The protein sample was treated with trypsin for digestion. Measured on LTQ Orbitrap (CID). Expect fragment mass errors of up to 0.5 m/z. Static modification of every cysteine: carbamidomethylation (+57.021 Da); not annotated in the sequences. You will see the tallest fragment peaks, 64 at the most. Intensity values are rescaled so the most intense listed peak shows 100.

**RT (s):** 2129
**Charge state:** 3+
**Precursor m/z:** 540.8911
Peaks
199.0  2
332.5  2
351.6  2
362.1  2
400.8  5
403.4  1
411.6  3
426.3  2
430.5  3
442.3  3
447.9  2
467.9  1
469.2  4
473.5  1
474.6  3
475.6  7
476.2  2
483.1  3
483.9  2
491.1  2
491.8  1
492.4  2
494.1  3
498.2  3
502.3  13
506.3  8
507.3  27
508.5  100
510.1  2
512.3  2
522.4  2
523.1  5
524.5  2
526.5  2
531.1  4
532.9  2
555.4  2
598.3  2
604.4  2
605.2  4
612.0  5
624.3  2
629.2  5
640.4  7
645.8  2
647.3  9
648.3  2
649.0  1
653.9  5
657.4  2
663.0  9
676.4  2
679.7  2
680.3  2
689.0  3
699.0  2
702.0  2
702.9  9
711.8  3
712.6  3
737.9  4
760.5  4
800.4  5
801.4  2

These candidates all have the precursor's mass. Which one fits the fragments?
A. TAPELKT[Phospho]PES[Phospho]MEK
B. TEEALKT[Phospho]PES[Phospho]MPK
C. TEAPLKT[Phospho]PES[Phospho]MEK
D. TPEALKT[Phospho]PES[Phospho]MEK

(D)

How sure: 0.99
Labelled peaks: b7-H3PO4++ 362.1 | y6++ 400.8 | y4-H3PO4 476.2 | y8-H3PO4++ 506.3 | y12+++ 507.3 | precursor-H3PO4+++ 508.5 | b9++ 524.5 | y5-H3PO4 605.2 | y9++ 612.0 | b11-H3PO4++ 624.3 | b6 640.4 | y10++ 647.3 | y11-H3PO4++ 663.0 | b12-H3PO4++ 689.0 | y11-H2O++ or y5 702.9 | b12++ 737.9 | y12++ 760.5 | y6 800.4 | y6 isotope 801.4